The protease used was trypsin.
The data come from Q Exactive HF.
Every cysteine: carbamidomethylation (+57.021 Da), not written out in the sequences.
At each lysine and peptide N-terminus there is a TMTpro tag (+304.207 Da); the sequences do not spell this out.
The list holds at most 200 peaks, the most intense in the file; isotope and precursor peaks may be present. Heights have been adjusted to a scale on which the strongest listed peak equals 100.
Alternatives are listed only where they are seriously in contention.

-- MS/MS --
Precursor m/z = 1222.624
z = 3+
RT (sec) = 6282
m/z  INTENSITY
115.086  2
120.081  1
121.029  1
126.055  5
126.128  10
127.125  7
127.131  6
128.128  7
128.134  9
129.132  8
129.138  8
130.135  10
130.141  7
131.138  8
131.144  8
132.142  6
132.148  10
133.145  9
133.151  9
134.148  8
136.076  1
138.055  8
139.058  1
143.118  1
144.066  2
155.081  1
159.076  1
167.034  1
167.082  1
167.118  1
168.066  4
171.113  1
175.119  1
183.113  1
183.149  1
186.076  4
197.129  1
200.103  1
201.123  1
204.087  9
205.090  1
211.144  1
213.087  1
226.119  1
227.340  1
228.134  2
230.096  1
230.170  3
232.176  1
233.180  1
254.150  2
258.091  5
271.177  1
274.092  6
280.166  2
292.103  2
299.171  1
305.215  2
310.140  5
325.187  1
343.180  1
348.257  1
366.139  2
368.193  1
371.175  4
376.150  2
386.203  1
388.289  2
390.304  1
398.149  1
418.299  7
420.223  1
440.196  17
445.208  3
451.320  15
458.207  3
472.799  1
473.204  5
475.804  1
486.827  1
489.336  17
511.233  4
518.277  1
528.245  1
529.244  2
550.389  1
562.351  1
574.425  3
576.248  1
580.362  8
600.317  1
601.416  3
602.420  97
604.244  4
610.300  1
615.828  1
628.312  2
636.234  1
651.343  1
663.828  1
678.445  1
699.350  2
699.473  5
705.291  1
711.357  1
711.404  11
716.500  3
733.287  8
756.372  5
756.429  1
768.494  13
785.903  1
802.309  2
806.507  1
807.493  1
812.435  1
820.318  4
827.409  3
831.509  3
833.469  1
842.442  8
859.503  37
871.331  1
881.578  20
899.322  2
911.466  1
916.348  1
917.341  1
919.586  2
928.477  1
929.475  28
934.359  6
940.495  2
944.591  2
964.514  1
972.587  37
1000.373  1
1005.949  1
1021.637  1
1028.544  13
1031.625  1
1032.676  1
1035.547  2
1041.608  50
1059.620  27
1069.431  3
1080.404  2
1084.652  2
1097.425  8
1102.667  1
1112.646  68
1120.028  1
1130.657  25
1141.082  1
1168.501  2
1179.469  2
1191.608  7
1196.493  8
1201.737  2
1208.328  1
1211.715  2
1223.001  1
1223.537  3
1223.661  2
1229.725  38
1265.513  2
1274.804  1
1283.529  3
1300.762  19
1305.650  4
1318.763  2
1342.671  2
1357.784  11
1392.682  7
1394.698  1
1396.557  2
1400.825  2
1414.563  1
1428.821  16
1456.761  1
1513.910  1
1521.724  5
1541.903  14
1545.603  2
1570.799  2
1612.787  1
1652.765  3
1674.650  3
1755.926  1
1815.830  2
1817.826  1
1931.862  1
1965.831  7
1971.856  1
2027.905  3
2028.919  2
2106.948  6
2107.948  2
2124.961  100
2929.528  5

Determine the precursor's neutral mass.
3664.850 Da [(m/z − 1.00728) × 3].

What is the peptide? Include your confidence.
LALPCLSAVAGALPPDYMESNYVSMMEK (0.99)

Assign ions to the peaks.
reporter ion 126.128
reporter ion 127.125
reporter ion 127.131
reporter ion 128.128
reporter ion 128.134
reporter ion 129.132
reporter ion 129.138
reporter ion 130.135
reporter ion 130.141
reporter ion 131.138
reporter ion 131.144
reporter ion 132.142
reporter ion 132.148
reporter ion 133.145
reporter ion 133.151
reporter ion 134.148
Y immonium 136.076
AV-CO internal 143.118
SA internal 159.076
AV internal 171.113
LS-H2O internal 183.113
LP-CO internal 183.149
AGA internal 200.103
LS internal 201.123
LP internal 211.144
PD internal 213.087
VAG internal 228.134
PC-CO internal 230.096
PC internal 258.091
AVAG internal 299.171
cleaved tag 305.215
PPD internal 310.140
LPC internal 371.175
PDY internal 376.150
a1 390.304
b1 418.299
y1 451.320
PCLS internal 458.207
PPDY internal 473.204
b2 489.336
PCLSA internal 529.244
y2-H2O 562.351
a3 574.425
y2 580.362
b3 602.420
PPDYM internal 604.244
PCLSAV internal 628.312
PDYME internal 636.234
b4 699.473
y3 711.404
PPDYME internal 733.287
a5 831.509
y4 842.442
b5 859.503
y5-H2O 911.466
y5 929.475
a6 944.591
b6 972.587
y14-NH3 2+ 1005.949
y6 1028.544
a7 1031.625
b7-H2O 1041.608
b7 1059.620
a8 1102.667
b8-H2O 1112.646
b8 1130.657
y7 1191.608
a9 1201.737
b9-H2O 1211.715
b9 1229.725
b10 1300.762
y8 1305.650
b11 1357.784
y9 1392.682
a12 1400.825
b12 1428.821
a13 1513.910
y10 1521.724
b13 1541.903
y11 1652.765
y12 1815.830
y14 2027.905
y14 isotope 2028.919
y15-H2O 2106.948
y15-H2O isotope 2107.948
y15 2124.961

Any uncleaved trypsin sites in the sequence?
No site was missed.

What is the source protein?
Ryanodine receptor 2 (Ryr2, B0LPN4), residues 2656 to 2683.

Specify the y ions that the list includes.
y1, y2, y3, y4, y5, y6, y7, y8, y9, y10, y11, y12, y14 and y15.

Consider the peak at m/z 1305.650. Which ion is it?
That's y8 at m/z 1305.650, in other words the last 8 residues (NYVSMMEK), charge 1+.